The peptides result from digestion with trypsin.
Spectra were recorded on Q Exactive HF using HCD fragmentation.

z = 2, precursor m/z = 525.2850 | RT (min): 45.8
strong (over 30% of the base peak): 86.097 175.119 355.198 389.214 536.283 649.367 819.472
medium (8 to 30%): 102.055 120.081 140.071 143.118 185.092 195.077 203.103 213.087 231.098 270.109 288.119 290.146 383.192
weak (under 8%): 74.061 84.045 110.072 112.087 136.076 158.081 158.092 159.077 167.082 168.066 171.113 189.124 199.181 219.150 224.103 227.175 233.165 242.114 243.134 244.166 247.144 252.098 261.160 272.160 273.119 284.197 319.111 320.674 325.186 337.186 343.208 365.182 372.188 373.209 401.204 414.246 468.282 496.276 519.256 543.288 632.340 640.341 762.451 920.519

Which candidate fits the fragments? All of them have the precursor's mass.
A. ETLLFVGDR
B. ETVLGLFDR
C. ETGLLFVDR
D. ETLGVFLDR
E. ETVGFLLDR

C, sequence ETGLLFVDR. Count the b and y ions that match: 5 for A, 5 for B, 12 for C, 8 for D and 5 for E.

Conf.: very strong
Fragment assignments:
74.061  immonium T
84.045  immonium E-H2O
86.097  immonium L/I
102.055  a1
112.087  immonium R-NH3
120.081  immonium F
143.118  GL-CO internal
158.092  y1-NH3
159.077  TG internal
171.113  GL internal
175.119  y1
199.181  LL-CO internal
203.103  a2
213.087  b2-H2O
219.150  FV-CO internal
227.175  LL internal
231.098  b2
233.165  LF-CO internal
247.144  FV internal
261.160  LF internal
270.109  b3-H2O
272.160  TGL internal
273.119  y2-NH3
284.197  GLL internal
288.119  b3
290.146  y2
325.186  y5^2
372.188  y3-NH3
373.209  a4
383.192  b4-H2O
389.214  y3
401.204  b4
496.276  b5-H2O
519.256  y4-NH3
536.283  y4
632.340  y5-NH3
649.367  y5
762.451  y6
819.472  y7
920.519  y8